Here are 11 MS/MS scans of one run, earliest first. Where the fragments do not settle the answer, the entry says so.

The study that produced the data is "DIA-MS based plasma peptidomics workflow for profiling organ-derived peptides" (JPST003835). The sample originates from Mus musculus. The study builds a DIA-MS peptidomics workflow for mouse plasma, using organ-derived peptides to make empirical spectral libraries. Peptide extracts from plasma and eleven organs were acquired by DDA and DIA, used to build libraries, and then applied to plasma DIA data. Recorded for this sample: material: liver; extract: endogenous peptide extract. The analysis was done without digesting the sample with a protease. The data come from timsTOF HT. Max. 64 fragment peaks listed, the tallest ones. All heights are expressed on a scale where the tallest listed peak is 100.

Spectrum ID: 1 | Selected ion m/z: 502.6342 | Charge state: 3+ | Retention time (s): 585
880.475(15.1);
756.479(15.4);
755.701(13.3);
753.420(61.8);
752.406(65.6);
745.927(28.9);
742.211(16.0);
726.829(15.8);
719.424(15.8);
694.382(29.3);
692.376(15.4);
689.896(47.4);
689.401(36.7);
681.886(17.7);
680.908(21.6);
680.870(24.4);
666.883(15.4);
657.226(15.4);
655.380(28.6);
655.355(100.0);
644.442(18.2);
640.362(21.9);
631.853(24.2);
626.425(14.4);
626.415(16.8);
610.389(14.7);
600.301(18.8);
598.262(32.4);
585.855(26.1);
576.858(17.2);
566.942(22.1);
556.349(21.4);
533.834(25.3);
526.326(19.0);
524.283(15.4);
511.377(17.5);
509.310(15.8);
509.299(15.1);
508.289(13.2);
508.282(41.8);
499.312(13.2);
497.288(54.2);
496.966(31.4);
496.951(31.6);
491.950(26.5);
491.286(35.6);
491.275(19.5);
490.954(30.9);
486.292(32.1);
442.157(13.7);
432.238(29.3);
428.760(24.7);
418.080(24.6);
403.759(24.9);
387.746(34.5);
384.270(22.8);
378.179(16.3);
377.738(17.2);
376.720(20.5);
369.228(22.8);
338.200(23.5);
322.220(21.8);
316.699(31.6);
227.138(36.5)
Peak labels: 508.289 y4 | 655.355 y5 | 752.406 y6 | 880.475 y7 | 689.401 y11^2+ | 384.270 b3 | 626.415 b5 | 377.738 b6^2+ | 556.349 b9^2+ | 378.179 y3-NH3 | 680.870 y11-NH3^2+ | 369.228 b6-NH3^2+ | 491.286 b8-NH3^2+ | 496.951 precursor-NH3^3+ | 497.288 precursor-NH3^3+ iso1 | 689.896 y11^2+ iso1
Proposed peptides:
1. KVRKNQPFLGYR	probable
Source protein: Long-chain fatty acid transport protein 5 (Slc27a5, Q4LDG0)
Position in protein: 497-508
Taxon: Mus musculus
Order taken from the database: V2-R3, K4-N5, G10-R12

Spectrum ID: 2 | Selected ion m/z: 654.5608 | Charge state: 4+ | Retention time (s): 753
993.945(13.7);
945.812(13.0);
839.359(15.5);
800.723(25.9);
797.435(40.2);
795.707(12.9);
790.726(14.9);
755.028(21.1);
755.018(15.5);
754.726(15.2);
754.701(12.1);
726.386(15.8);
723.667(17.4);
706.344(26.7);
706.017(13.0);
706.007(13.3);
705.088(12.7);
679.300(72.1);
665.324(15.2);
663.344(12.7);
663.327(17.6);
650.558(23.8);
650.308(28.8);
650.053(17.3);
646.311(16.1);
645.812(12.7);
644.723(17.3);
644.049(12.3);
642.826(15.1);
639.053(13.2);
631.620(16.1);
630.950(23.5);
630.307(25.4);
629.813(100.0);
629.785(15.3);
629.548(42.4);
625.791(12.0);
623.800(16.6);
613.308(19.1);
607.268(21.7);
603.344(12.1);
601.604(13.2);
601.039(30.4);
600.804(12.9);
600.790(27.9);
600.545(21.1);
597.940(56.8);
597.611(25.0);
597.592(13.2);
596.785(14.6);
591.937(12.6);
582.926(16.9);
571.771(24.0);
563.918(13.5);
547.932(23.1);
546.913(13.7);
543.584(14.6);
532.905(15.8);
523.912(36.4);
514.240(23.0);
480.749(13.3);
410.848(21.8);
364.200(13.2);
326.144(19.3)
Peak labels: 613.308 y5 | 726.386 y6 | 797.435 y7 | 480.749 y8^2+ | 629.813 y11^2+ | 754.701 y19^3+ | 600.545 y20^4+ | 679.300 b11^2+ | 326.144 a3 | 650.053 precursor-H2O^4+ | 650.308 precursor-NH3^4+ | 600.790 y20^4+ iso1 | 601.039 y20^4+ iso2 | 650.558 precursor-NH3^4+ iso1
Proposed peptides:
1. TDHFQYSRQGHPNSYALSRHDV	probable
Source protein: Solute carrier family 35 member E1 (Slc35e1, Q8CD26)
Position in protein: 388-409
Taxon: Mus musculus
Order taken from the database: T1-D2, F4-H11, P12-S14, S18-V22

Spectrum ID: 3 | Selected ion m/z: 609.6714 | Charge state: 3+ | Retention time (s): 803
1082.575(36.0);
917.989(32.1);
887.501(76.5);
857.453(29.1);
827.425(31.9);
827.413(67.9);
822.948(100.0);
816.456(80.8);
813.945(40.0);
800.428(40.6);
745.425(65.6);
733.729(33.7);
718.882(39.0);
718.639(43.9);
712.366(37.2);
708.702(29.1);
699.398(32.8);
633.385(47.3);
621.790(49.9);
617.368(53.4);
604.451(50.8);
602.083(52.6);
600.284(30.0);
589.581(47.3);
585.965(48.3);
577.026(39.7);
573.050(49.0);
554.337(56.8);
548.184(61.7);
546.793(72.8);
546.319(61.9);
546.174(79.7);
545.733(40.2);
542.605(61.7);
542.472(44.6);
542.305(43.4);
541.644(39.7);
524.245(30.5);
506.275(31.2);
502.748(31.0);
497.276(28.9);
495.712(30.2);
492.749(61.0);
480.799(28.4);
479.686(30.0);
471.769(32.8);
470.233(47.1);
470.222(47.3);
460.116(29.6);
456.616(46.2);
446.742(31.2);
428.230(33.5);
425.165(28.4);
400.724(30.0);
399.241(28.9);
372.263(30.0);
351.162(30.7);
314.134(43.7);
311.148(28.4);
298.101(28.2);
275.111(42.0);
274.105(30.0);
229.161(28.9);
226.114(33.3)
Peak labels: 546.319 y5 | 617.368 y6 | 745.425 y7 | 816.456 y8 | 887.501 y9 | 857.453 y17^2+ | 827.425 b8 | 506.275 b10^2+ | 1082.575 b11 | 497.276 b10-H2O^2+
Proposed peptides:
1. LAAQKEADLAAQAEAAKK	probable
Source protein: Large ribosomal subunit protein uL11m (Mrpl11, Q9CQF0)
Position in protein: 175-192
Taxon: Mus musculus
Order taken from the database: A2-D8, E14-K18

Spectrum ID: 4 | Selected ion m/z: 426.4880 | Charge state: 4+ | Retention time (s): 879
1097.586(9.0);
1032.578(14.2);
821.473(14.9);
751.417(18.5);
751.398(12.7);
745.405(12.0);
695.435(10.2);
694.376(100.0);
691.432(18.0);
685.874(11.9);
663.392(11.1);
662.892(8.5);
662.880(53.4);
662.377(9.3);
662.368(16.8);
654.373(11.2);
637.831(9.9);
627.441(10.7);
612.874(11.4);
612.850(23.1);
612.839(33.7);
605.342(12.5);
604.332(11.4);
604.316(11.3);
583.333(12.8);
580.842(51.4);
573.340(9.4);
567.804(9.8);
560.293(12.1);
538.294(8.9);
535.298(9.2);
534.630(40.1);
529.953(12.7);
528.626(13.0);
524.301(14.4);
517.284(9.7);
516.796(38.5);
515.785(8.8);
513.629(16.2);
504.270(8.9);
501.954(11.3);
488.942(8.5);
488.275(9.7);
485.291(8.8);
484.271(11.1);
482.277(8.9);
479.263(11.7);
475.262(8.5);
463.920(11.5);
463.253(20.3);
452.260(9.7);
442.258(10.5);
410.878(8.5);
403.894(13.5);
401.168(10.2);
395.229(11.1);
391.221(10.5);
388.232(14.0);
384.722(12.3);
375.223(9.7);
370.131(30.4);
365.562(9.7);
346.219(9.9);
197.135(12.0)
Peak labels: 691.432 y5 | 346.219 y5^2+ | 484.271 y7^2+ | 612.839 y9^2+ | 694.376 y10^2+ | 463.253 y10^3+ | 534.630 y12^3+ | 580.842 y9-CH4SO^2+ | 604.332 y9-NH3^2+ | 662.377 y10-CH4SO^2+
Proposed peptides:
1. TTIYKEFEKRKM(ox)L	probable
Source protein: Succinate--CoA ligase [ADP/GDP-forming] subunit alpha, mitochondrial (Suclg1, Q9WUM5)
Position in protein: 334-346
Taxon: Mus musculus
Order taken from the database: T2-I3, K5-E6, F7-E8, K9-L13

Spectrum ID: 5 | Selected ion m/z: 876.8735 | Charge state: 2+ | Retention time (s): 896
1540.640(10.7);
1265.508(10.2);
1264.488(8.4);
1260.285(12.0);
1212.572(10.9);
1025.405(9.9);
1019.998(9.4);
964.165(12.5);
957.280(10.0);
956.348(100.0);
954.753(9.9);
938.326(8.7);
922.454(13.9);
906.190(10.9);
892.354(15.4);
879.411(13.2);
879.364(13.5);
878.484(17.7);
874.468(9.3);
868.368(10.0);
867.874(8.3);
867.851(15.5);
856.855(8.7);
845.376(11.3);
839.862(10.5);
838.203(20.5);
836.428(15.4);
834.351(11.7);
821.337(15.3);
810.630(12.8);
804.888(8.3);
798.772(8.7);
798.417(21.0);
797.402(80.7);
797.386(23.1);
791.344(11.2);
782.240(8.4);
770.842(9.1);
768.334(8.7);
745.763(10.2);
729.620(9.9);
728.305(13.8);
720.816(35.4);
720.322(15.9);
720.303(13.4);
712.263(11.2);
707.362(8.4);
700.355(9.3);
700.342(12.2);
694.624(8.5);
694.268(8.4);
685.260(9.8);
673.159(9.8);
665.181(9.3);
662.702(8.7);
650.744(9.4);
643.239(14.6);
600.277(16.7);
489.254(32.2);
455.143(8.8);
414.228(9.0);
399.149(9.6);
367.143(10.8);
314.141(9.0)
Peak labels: 489.254 y5 | 700.342 y7 | 797.402 y8 | 720.303 y14^2+ | 1540.640 y15 | 770.842 y15^2+ | 956.348 b9 | 1264.488 b12 | 694.268 b7-H2O | 938.326 b9-H2O | 867.874 precursor-H2O^2+ | 868.368 precursor-NH3^2+ | 399.149 int PEGD
Proposed peptides:
1. PDTPEGDEDPPNPGKMG	probable
Source protein: DNL-type zinc finger protein (Dnlz, Q9D113)
Position in protein: 159-175
Taxon: Mus musculus
Order taken from the database: P1-D2, P4-D9, P11-N12, P13-G17

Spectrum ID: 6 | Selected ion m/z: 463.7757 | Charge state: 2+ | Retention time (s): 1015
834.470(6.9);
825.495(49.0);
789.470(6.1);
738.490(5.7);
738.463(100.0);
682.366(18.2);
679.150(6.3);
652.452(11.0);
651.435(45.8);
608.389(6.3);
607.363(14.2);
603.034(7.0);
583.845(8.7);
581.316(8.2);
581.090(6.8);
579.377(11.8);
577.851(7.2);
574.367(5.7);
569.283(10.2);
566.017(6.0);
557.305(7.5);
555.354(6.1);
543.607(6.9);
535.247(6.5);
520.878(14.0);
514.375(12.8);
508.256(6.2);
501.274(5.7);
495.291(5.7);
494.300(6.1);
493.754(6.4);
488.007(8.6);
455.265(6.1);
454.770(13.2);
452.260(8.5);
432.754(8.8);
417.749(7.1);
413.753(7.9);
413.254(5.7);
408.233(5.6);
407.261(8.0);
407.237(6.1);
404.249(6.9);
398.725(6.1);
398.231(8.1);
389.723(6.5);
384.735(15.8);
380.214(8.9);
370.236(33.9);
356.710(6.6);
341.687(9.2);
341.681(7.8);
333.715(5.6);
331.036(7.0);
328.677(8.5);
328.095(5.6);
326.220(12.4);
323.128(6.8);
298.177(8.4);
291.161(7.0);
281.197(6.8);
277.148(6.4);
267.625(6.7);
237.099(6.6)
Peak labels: 514.375 y4 | 651.435 y5 | 326.220 y5^2+ | 738.463 y6 | 825.495 y7 | 413.254 y7^2+ | 569.283 b5 | 682.366 b6 | 341.687 b6^2+ | 398.231 b7^2+ | 404.249 y7-H2O^2+ | 454.770 precursor-H2O^2+ | 455.265 precursor-NH3^2+
Proposed peptides:
1. TSSHRLLL	confident
Source protein: Probable imidazolonepropionase (Amdhd1, Q9DBA8)
Position in protein: 2-9
Taxon: Mus musculus
Order taken from the database: none

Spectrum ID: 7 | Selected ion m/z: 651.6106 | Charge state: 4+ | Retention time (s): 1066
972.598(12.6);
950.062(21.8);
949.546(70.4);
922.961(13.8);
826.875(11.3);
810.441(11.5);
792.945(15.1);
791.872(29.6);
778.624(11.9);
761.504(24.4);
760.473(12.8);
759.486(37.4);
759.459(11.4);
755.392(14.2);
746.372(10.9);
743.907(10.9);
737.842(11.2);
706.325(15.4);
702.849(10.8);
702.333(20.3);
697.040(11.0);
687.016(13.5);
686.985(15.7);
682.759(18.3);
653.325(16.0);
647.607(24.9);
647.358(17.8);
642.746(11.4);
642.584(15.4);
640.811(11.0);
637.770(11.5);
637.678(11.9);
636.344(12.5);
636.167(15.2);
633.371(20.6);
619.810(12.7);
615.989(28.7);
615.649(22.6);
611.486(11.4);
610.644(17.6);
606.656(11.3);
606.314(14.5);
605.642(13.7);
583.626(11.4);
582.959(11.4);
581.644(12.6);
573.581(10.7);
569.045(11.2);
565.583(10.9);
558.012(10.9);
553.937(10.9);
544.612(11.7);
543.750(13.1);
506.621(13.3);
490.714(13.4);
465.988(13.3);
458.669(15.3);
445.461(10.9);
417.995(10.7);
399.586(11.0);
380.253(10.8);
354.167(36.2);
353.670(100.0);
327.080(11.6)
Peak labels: 759.486 y6 | 380.253 y6^2+ | 972.598 y8 | 558.012 y14^3+ | 949.546 y16^2+ | 633.371 y16^3+ | 706.325 b5 | 353.670 b5^2+ | 544.612 b13^3+ | 922.961 b15^2+ | 615.649 b15^3+ | 810.441 b20^3+ | 647.358 precursor-NH3^4+ | 615.989 b15^3+ iso1 | 647.607 precursor-NH3^4+ iso1
Proposed peptides:
1. RRYDDPEVQKDTKNVPFKIVR	probable
Source protein: Stress-70 protein, mitochondrial (Hspa9, P38647)
Position in protein: 126-146
Taxon: Mus musculus
Order taken from the database: R1-D5, P6-E7, V8-K13, N14-V15, P16-V20

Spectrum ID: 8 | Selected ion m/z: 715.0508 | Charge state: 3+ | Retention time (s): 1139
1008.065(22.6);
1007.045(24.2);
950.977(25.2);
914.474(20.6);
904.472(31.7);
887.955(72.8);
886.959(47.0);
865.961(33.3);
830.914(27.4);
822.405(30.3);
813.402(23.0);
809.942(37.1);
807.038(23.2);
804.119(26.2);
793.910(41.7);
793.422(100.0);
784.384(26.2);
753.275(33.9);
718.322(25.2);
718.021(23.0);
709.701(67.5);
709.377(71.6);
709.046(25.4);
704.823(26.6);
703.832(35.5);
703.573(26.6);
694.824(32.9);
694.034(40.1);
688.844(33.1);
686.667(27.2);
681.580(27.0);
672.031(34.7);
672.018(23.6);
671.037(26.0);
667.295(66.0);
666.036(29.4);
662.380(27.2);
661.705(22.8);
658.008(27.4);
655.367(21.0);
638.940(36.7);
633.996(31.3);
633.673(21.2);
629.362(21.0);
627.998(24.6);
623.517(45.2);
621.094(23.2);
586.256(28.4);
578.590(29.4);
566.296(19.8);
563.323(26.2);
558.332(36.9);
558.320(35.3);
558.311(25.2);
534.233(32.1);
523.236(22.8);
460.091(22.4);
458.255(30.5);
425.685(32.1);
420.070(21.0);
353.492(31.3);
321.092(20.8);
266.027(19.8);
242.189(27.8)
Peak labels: 558.320 y5 | 458.255 y8^2+ | 886.959 y16^2+ | 672.031 y18^3+ | 793.422 b14^2+ | 709.046 precursor-H2O^3+ | 709.377 precursor-NH3^3+
Proposed peptides:
1. (ac)-SLKIQTSNVTNKNDPKSIN	possible

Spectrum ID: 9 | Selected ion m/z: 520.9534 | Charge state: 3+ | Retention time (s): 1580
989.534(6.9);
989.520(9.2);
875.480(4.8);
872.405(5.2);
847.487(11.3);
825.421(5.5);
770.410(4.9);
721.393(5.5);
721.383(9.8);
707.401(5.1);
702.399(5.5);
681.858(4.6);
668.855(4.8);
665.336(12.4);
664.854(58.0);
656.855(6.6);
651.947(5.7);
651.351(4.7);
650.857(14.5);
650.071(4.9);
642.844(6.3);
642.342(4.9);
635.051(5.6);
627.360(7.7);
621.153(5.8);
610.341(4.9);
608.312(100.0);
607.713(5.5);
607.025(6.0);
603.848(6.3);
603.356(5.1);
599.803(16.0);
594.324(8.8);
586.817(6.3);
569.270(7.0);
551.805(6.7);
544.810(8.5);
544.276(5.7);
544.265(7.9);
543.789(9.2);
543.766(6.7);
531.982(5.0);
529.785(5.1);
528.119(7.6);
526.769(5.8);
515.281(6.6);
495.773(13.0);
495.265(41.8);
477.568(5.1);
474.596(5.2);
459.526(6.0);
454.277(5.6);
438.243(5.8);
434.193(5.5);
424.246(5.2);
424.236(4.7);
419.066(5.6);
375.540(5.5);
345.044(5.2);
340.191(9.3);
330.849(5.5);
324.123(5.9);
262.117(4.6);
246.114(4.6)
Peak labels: 627.360 b6 | 875.480 b8 | 438.243 b8^2+ | 989.520 b9 | 495.265 b9^2+ | 543.789 b10^2+ | 608.312 b11^2+ | 664.854 b12^2+ | 721.393 b13^2+ | 610.341 b6-NH3 | 599.803 b11-NH3^2+ | 847.487 a8 | 515.281 precursor-NH3^3+
Proposed peptides:
1. KERAAATFNPELIT	confident
Order taken from the database: K1-A6, T7-F8

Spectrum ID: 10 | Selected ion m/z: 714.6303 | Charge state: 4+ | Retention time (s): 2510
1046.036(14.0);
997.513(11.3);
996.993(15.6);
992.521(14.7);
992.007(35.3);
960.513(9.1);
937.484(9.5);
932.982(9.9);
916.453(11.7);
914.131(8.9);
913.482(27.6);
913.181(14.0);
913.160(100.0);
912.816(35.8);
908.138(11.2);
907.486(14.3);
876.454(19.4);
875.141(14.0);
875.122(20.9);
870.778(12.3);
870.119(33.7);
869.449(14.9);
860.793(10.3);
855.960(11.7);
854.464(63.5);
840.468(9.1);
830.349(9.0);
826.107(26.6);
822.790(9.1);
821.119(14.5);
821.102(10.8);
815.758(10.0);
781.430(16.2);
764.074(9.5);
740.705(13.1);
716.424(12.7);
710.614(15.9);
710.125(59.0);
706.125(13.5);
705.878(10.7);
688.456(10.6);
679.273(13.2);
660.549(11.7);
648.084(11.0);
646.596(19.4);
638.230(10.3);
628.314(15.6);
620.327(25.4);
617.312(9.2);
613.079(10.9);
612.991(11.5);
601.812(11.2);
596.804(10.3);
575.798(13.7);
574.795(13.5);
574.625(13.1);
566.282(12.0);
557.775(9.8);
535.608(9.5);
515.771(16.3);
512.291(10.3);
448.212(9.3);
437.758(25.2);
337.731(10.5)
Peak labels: 937.484 y7 | 574.795 y9^2+ | 437.758 b7^2+ | 854.464 b14^2+ | 764.074 b19^3+ | 826.107 b20^3+ | 875.122 b21^3+ | 912.816 b22^3+ | 566.282 y9-NH3^2+ | 710.125 precursor-H2O^4+
Proposed peptides:
1. LYKQVLEPSFRQAFPNTNRWFLT	probable
Source protein: Elongation factor 1-gamma (Eef1g, Q9D8N0)
Position in protein: 171-193
Taxon: Mus musculus
Order taken from the database: L1-E7, P8-F14, P15-N16, T17-R19

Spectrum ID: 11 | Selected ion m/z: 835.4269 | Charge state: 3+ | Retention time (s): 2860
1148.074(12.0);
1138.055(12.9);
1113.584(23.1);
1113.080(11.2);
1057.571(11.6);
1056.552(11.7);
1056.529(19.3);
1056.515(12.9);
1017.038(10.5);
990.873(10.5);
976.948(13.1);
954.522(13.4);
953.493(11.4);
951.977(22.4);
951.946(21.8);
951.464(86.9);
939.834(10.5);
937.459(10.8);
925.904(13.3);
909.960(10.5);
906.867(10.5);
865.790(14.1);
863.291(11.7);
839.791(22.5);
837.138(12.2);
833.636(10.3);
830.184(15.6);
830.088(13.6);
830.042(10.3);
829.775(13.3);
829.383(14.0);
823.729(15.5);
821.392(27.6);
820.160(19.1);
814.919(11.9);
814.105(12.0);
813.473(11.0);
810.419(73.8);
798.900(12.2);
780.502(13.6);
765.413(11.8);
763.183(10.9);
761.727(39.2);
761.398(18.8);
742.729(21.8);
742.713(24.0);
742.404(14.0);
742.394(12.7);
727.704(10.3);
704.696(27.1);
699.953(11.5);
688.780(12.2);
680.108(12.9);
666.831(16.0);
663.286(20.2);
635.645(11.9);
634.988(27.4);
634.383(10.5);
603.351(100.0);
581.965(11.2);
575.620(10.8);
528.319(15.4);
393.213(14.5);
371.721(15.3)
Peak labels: 393.213 y4 | 603.351 y6 | 1057.571 y10 | 666.831 b11^2+ | 821.392 b14^2+ | 951.464 b16^2+ | 1056.529 b18^2+ | 1113.080 b19^2+ | 528.319 int PILGF | 1113.584 b19^2+ iso1
Proposed peptides:
1. (ac)-M(ox)DSKQQTVRLSDGHFIPILGFG	probable
Source protein: Estradiol 17 beta-dehydrogenase 5 (Akr1c6, P70694)
Position in protein: 1-22
Taxon: Mus musculus
Order taken from the database: M1-S11, G13-H14, F15-I16, P17-I18, G20-G22